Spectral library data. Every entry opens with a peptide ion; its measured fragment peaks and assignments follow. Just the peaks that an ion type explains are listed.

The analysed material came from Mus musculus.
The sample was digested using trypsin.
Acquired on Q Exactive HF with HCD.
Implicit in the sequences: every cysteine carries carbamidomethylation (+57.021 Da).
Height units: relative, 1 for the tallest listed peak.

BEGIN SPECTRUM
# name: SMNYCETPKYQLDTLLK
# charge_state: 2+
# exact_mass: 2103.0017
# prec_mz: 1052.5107
Product m/z | Relative | assignment
147.1128 | 0.39 | y1
191.0852 | 0.16 | a2
219.0800 | 0.16 | b2
260.1954 | 0.44 | y2
333.1223 | 0.41 | b3
373.2798 | 0.14 | y3
468.1923 | 0.11 | a4
474.3279 | 0.40 | y4
496.1838 | 0.18 | b4
630.3597 | 0.10 | PKYQL internal
702.4387 | 0.13 | y6
745.3893 | 0.20 | PKYQLD internal
830.4923 | 0.10 | y7
868.2999 | 0.10 | b7-H2O
869.2824 | 0.15 | b7-NH3
934.9582 | 0.11 | y15-NH3^2+
943.4739 | 0.25 | y15^2+
993.5696 | 0.20 | y8
1043.5181 | 0.17 | prec-H2O^2+
1043.9952 | 0.20 | prec-NH3^2+
1218.7122 | 1.00 | y10
1319.7673 | 0.47 | y11
1402.5822 | 0.13 | b11
1448.7894 | 0.34 | y12
1608.8378 | 0.41 | y13
1630.6804 | 0.17 | b13
1844.8077 | 0.15 | b15
END SPECTRUM
Match probability: 99%

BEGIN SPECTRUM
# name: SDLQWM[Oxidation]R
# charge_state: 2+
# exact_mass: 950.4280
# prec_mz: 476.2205
Product m/z | Relative | assignment
84.0450 | 0.14 | Q-NH3 immonium
86.0968 | 1.00 | L/I immonium
88.0396 | 0.06 | D immonium
101.0711 | 0.08 | Q immonium
104.0532 | 0.08 | M immonium
159.0919 | 0.05 | W immonium
175.0713 | 0.07 | a2
175.1186 | 0.23 | y1
203.0660 | 0.17 | b2
316.1534 | 0.03 | b3
322.1532 | 0.05 | y2
444.2343 | 0.18 | y3-CH4SO
508.2315 | 0.25 | y3
572.2908 | 0.13 | y4-CH4SO
636.2892 | 0.11 | y4
685.3777 | 0.06 | y5-CH4SO
749.3795 | 0.04 | y5
END SPECTRUM
Match probability: 99%

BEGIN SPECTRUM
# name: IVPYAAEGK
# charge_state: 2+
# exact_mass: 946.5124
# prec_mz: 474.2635
Product m/z | Relative | assignment
70.0659 | 0.36 | P immonium
72.0815 | 0.22 | V immonium
84.0450 | 0.12 | E-H2O immonium
84.0814 | 0.45 | K-NH3 immonium
86.0970 | 1.00 | L/I immonium
101.1075 | 0.04 | K immonium
102.0554 | 0.09 | E immonium
129.1025 | 0.53 | y1-H2O
130.0864 | 0.21 | y1-NH3
136.0759 | 0.26 | Y immonium
147.1129 | 0.21 | y1
185.1646 | 0.52 | a2
186.1235 | 0.04 | y2-H2O
197.1283 | 0.05 | VP internal
204.1346 | 0.10 | y2
213.1600 | 0.15 | b2
233.1285 | 0.19 | PY-CO internal
261.1234 | 0.06 | PY internal
315.1659 | 0.04 | y3-H2O
332.1595 | 0.09 | PYA internal
333.1735 | 0.05 | y3
368.1873 | 0.49 | y7^2+
403.1984 | 0.05 | PYAA internal
404.2124 | 0.10 | y4
532.2417 | 0.08 | PYAAE internal
638.3138 | 0.16 | y6
735.3669 | 0.23 | y7
END SPECTRUM
Match probability: 99%

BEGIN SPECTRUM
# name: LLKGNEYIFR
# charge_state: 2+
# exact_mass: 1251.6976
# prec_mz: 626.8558
Product m/z | Relative | assignment
102.0548 | 0.03 | E immonium
120.0809 | 0.05 | F immonium
136.0757 | 0.07 | Y immonium
158.0909 | 0.02 | y1-NH3
172.0706 | 0.01 | GN internal
175.1187 | 0.13 | y1
186.1231 | 0.02 | KG internal
199.1799 | 0.34 | a2
227.1748 | 0.07 | b2
242.1857 | 0.12 | LK internal
293.1133 | 0.02 | EY internal
305.1608 | 0.04 | y2-NH3
322.1878 | 0.06 | y2
355.2663 | 0.01 | b3
412.2905 | 0.02 | b4
435.2709 | 0.05 | y3
504.7630 | 0.02 | y8-H2O^2+
505.2597 | 0.11 | y8-NH3^2+
513.7712 | 0.68 | y8^2+
570.3149 | 0.11 | y9^2+
598.3337 | 0.12 | y4
709.3637 | 0.01 | y5-H2O
727.3753 | 0.09 | y5
801.4093 | 0.02 | b7-NH3
841.4206 | 0.14 | y6
881.4180 | 0.03 | y7-NH3
898.4398 | 1.00 | y7
1009.5092 | 0.04 | y8-NH3
1026.5344 | 0.47 | y8
END SPECTRUM
Match probability: 99%